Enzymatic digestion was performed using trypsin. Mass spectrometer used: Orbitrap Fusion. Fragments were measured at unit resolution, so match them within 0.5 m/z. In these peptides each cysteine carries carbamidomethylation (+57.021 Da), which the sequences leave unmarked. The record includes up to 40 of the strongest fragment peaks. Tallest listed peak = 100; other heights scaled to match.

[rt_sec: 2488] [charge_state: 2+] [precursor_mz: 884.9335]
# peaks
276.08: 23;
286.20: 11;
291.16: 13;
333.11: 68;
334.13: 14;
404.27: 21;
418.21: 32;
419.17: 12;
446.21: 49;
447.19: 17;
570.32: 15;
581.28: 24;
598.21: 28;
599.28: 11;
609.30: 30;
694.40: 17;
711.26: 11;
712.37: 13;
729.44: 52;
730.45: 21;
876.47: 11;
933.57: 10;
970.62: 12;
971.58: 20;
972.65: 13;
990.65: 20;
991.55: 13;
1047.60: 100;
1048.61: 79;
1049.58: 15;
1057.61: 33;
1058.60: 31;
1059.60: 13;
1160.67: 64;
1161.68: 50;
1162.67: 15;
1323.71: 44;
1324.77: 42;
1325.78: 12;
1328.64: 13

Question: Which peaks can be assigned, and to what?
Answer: y11 1047.60, y11 13C 1048.61, b3 333.11, y12 1160.67, y7 729.44, y12 13C 1161.68, b4 446.21, y13 1323.71, y13 13C 1324.77, a4 418.21, b5 609.30, a5 581.28, b2 276.08, y7 13C 730.45, y4 404.27, y10 990.65, a6 694.40, b4 13C 447.19, y3 291.16, y7-NH3 712.37, y10 13C 991.55, y8 876.47, y9 933.57

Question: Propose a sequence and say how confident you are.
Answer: CDGLYIGGGFPEVLGSK 99%